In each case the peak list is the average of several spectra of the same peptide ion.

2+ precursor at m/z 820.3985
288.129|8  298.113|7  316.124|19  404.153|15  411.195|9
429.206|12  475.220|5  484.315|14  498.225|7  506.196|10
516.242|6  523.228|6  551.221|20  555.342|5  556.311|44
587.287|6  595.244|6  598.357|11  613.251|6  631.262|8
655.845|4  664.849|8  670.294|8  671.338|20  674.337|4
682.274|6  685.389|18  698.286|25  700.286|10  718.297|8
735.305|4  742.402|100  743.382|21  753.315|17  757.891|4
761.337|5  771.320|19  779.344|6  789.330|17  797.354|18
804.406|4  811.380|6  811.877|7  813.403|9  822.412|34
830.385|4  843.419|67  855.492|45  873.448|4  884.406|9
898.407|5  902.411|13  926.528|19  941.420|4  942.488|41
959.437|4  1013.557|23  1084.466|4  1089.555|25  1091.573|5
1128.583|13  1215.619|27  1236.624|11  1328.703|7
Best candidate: SGMQFFVTADPANVR
Probability correct: 99%
Mods: none
Theoretical neutral mass: 1638.7824 Da
Bonds covered: 7 of 14
Order not shown by the fragments: S1-Q4, P11-R15
Peak identities: 404.153 (b4), 523.228 (a5), 551.221 (b5), 556.311 (y5), 670.294 (a6), 671.338 (y6), 674.337 (y12-NH3++), 698.286 (b6), 779.344 (b7-H2O), 797.354 (b7), 811.380 (parent-H2O++), 811.877 (parent-NH3++), 843.419 (y8), 898.407 (b8), 942.488 (y9), 1084.466 (b10), 1089.555 (y10), 1236.624 (y11)

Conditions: The sample was obtained from Zea mays. The peptide ions were fragmented by CID.